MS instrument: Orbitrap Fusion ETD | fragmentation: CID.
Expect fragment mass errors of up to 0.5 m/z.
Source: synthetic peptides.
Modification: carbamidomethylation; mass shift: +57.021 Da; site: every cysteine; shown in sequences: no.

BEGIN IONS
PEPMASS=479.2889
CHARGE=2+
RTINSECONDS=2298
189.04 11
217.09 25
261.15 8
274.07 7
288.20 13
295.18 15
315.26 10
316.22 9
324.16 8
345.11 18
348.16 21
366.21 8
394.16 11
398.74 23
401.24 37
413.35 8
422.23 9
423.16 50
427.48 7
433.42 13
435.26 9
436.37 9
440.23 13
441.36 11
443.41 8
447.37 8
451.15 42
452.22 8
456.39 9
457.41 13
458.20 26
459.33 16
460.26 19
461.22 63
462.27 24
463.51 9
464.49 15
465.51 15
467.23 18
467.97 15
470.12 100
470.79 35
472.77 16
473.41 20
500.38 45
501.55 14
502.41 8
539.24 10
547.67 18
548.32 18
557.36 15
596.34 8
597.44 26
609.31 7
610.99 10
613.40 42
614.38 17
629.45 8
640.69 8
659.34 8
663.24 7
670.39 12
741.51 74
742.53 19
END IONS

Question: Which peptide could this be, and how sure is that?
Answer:
- SEGALVLLR: 99%

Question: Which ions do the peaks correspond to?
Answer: {"189.04": "a2", "217.09": "b2", "274.07": "b3", "288.20": "y2", "345.11": "b4", "401.24": "y3", "440.23": "b5-H2O", "458.20": "b5", "470.12": "parent-H2O++", "500.38": "y4", "501.55": "y4 isotope", "539.24": "b6-H2O", "557.36": "b6", "596.34": "y5-NH3", "613.40": "y5", "614.38": "y5 isotope", "670.39": "b7", "741.51": "y7", "742.53": "y7 isotope"}

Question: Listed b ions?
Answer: b2, b3, b4, b5, b6 and b7.

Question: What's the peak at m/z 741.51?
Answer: At m/z 741.51: y7, corresponding to the last 7 residues (GALVLLR), charge 1+.

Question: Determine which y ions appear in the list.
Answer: y2, y3, y4, y5 and y7.

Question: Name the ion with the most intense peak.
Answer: The m/z 470.12 peak is parent-H2O++, meaning the whole peptide after loss of water.